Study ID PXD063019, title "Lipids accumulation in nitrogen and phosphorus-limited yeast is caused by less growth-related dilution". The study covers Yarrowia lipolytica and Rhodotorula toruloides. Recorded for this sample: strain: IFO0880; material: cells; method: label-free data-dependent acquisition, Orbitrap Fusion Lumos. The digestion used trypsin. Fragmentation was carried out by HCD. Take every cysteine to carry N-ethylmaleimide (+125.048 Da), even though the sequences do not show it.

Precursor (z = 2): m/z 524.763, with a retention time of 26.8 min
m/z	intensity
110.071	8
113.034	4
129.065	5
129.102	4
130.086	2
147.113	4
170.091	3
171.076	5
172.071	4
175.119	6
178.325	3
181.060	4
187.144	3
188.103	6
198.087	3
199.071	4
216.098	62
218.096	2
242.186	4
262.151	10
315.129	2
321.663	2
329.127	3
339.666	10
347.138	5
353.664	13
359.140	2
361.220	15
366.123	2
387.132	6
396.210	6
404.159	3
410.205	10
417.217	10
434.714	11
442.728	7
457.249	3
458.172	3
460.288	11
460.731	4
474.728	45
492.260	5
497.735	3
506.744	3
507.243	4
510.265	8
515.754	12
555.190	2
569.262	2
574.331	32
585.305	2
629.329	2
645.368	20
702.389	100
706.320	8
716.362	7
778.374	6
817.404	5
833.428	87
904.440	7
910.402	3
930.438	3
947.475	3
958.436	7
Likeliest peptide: TNMGANVVSR, 0.99
Modifications: none; Formula: C41H73N15O15S; Theoretical neutral mass: 1047.5131 Da; Explained intensity: 62%; Cleavages seen: 9 of 9; Neutral mass: 1047.511 Da; Order not fixed by the main ion series: none
Identified fragments: 702.389 y(7); 833.428 y(8); 216.098 b(2); 574.331 y(5); 645.368 y(6); 361.220 y(3); 515.754 prec-H2O^2+; 460.288 y(4); 262.151 y(2); 417.217 y(8)^2+; 175.119 y(1); 387.132 b(4)-NH3; 188.103 a(2); 347.138 b(3); 129.065 int GA; 199.071 b(2)-NH3; 198.087 b(2)-H2O; 329.127 b(3)-H2O; 947.475 y(9); 404.159 b(4); 930.438 y(9)-NH3; 458.172 b(5)-NH3